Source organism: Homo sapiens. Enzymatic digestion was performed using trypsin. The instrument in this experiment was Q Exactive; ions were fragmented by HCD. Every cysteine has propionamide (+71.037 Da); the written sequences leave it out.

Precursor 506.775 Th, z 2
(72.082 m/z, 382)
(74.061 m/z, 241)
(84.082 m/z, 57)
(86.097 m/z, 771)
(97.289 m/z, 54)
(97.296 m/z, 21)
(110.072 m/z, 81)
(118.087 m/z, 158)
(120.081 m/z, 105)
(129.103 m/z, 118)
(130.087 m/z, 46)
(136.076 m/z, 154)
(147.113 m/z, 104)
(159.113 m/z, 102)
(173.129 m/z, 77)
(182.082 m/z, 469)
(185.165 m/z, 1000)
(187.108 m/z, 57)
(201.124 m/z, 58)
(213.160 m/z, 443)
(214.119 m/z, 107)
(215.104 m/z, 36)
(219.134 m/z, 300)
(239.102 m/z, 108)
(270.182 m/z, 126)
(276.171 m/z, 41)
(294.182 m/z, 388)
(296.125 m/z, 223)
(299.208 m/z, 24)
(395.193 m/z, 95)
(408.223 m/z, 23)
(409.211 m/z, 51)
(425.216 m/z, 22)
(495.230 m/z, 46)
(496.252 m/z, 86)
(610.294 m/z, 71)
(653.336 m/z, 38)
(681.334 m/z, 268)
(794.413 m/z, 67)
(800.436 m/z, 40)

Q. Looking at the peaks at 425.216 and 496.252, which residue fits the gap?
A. It works out to 71.036, which fits alanine (A) (residue mass 71.037).

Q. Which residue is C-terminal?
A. The residue is valine (V).

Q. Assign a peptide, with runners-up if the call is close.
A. SVTHANALTV
Conf.: high, 99%

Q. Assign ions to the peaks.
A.
* 86.097 = immonium L/I
* 72.082 = immonium V
* 219.134 = y2
* 681.334 = b7
* 74.061 = immonium T
* 118.087 = y1
* 159.113 = a2
* 496.252 = b5
* 110.072 = immonium H
* 610.294 = b6
* 794.413 = b8
* 201.124 = y2-H2O
* 187.108 = b2
* 653.336 = a7
* 425.216 = b4